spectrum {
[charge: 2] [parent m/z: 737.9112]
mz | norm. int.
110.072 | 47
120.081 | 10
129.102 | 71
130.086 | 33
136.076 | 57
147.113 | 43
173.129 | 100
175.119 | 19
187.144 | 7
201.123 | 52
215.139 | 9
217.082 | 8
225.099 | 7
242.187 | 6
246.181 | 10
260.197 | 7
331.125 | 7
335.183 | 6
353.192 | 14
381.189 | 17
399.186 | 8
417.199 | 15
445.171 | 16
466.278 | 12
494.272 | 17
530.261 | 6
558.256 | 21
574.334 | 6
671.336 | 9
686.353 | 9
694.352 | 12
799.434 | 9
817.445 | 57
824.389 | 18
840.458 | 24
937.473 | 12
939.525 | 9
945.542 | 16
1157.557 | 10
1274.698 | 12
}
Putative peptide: TVTDIKPEW[Dioxidation]LLK (0.85)
Mods: dioxidation on W9 | Calculated monoisotopic mass: 1473.8079 Da | Mass error: -0.0 ppm | Bond coverage: 6 of 11
Explained peaks:
m/z 147.113: y1
m/z 260.197: y2
m/z 817.445: y6
m/z 945.542: y7
m/z 1274.698: y10
m/z 201.123: b2
m/z 417.199: b4
m/z 129.102: y1-18
m/z 130.086: y1-17
m/z 242.187: y2-18
m/z 799.434: y6-18
m/z 399.186: b4-18
m/z 173.129: a2
m/z 217.082: internal TD
m/z 445.171: internal PEW[Dioxidation]
m/z 558.256: internal PEW[Dioxidation]L
m/z 671.336: internal PEW[Dioxidation]LL

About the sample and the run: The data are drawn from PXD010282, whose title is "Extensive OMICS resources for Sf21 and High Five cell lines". Organisms in this study: Spodoptera frugiperda and Trichoplusia ni. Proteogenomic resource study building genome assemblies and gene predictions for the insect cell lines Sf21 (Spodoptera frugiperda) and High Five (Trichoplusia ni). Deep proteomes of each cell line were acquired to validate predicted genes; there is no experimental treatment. Sample details: strain: Sf21; material: cells; extract: tryptic peptides, high pH reversed-phase prefractionated; method: MaxQuant Andromeda peak list, HCD FTMS. The proteins underwent trypsin digestion. Where isotope peaks gave a fragment's charge, it was converted to its singly charged m/z.